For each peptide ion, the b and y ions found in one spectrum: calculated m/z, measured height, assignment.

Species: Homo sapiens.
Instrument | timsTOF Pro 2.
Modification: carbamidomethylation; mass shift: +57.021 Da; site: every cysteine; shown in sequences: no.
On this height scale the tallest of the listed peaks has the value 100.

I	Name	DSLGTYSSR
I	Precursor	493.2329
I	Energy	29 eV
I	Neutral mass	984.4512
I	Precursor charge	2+
ProductMz	Int.	Ion
373.172	42.5	b4
512.246	39.1	y4
613.294	29.9	y5
670.315	100.0	y6
724.315	28.7	b7
783.400	28.7	y7
870.432	25.3	y8

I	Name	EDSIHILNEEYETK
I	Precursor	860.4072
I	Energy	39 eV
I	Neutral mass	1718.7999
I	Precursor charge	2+
ProductMz	Int.	Ion
332.109	74.2	b3
540.266	65.1	y4
582.252	69.7	b5
695.336	89.4	b6
798.352	51.5	y6
808.420	100.0	b7
922.463	63.6	b8
1025.479	39.4	y8
1180.548	43.9	b10

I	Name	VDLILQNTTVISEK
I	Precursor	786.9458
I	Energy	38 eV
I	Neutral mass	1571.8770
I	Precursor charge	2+
ProductMz	Int.	Ion
215.103	83.3	b2
276.155	42.2	y2
328.187	100.0	b3
363.187	48.9	y3
441.271	74.5	b4
476.271	37.8	y4
554.355	52.2	b5
575.340	52.2	y5
676.388	23.3	y6
777.435	25.6	y7
891.478	72.2	y8
897.504	44.4	b8
1019.537	78.9	y9
1132.621	24.4	y10
1245.705	23.3	y11

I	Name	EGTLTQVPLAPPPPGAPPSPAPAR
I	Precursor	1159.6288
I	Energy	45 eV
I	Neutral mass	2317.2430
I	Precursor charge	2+
ProductMz	Int.	Ion
343.209	57.3	y3
630.309	14.6	b6
729.378	100.0	b7
792.436	53.7	y8
939.515	14.6	b9
1010.552	70.8	b10
1308.706	41.5	y14